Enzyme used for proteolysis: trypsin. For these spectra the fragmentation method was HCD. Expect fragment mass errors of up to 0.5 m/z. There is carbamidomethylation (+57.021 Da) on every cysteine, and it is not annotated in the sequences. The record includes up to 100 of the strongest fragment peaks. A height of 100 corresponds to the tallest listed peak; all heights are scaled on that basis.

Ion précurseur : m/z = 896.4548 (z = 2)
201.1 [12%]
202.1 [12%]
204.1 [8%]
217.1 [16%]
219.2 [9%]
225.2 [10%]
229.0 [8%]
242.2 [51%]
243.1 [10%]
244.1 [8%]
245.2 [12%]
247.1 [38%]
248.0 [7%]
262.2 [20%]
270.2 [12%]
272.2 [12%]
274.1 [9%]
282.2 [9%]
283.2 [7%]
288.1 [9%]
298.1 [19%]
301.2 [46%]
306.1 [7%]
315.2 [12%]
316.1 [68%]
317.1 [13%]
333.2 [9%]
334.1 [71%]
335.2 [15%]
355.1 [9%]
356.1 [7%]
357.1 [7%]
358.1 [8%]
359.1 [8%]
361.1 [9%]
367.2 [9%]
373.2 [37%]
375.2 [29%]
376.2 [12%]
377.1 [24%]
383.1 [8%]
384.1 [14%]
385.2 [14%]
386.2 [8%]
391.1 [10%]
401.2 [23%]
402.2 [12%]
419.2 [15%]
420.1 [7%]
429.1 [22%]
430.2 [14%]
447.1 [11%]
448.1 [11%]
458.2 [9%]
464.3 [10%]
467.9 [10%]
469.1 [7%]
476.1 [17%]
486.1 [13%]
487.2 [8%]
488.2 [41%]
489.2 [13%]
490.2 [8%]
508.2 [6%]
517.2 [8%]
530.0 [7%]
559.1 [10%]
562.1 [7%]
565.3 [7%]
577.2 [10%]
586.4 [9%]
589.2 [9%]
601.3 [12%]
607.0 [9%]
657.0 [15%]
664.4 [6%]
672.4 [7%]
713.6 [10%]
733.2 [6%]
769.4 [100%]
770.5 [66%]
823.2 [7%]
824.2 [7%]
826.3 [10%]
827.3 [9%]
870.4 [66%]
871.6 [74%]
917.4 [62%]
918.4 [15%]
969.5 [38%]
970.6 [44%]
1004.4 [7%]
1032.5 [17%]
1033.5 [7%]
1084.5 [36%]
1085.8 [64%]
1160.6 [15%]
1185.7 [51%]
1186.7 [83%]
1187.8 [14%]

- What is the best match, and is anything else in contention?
  #1 MDSLCTDVTPAIILSR | 0.99

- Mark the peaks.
  262.2 [y2], 375.2 [y3], 488.2 [y4], 601.3 [y5], 672.4 [y6], 769.4 [y7], 870.4 [y8], 969.5 [y9], 1084.5 [y10], 1185.7 [y11], 247.1 [b2], 334.1 [b3], 447.1 [b4], 607.0 [b5], 823.2 [b7], 357.1 [y3-H2O], 358.1 [y3-NH3], 664.4 [y12-H2O²⁺], 229.0 [b2-H2O], 316.1 [b3-H2O], 429.1 [b4-H2O], 589.2 [b5-H2O], 219.2 [a2], 306.1 [a3], 419.2 [a4], 489.2 [y4+i]

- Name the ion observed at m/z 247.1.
  For m/z 247.1, the assignment is b2: the first 2 residues (MD), charge 1+.

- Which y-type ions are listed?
  y2, y3, y4, y5, y6, y7, y8, y9, y10 and y11.

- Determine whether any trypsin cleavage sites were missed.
  Count: 0.